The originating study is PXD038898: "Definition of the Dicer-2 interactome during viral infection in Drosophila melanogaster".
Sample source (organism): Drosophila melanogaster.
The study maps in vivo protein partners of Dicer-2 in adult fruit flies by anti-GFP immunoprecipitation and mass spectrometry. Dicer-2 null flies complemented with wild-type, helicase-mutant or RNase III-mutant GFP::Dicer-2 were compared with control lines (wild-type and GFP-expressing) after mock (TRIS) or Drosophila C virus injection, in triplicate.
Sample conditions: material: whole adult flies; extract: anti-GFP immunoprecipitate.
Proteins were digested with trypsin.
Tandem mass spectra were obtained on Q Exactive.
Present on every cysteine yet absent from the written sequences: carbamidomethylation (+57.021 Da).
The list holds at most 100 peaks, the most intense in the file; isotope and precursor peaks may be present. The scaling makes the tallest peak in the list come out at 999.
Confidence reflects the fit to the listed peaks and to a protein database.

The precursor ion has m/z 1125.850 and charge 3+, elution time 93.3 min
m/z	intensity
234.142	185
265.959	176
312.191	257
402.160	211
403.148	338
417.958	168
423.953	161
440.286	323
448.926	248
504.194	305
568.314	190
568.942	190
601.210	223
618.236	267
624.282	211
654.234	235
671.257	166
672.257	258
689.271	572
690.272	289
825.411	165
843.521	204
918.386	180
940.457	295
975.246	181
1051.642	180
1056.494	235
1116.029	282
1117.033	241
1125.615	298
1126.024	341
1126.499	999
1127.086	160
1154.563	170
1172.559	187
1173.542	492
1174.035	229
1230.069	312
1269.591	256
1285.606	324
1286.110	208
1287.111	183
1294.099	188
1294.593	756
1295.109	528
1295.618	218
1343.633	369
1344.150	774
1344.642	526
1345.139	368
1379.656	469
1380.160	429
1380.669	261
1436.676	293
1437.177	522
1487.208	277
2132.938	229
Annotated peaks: {"312.191": "y3", "440.286": "y4", "940.457": "y8", "1154.563": "y10", "1269.591": "y11", "1116.029": "y20++", "1173.542": "y21++", "1230.069": "y22++", "1294.593": "y23++", "1344.150": "y24++", "1379.656": "y25++", "1436.676": "y26++", "1487.208": "y27++", "403.148": "b4", "504.194": "b5", "618.236": "b6", "689.271": "b7", "1285.606": "y23-H2O++", "601.210": "b6-NH3", "671.257": "b7-H2O", "672.257": "b7-NH3", "402.160": "DTNA internal", "690.272": "b7 13C", "1174.035": "y21++ 13C", "1286.110": "y23-H2O++ 13C", "1344.642": "y24++ 13C", "1345.139": "y24++ 13C2", "1380.160": "y25++ 13C", "1380.669": "y25++ 13C2", "1437.177": "y26++ 13C"}
Sequence: SAEDTNAVELDSTEATKESQN[+0.9840]VDQEQDKPVP
Confidence: favoured
Other candidates: none close
Neutral mass: 3374.528 Da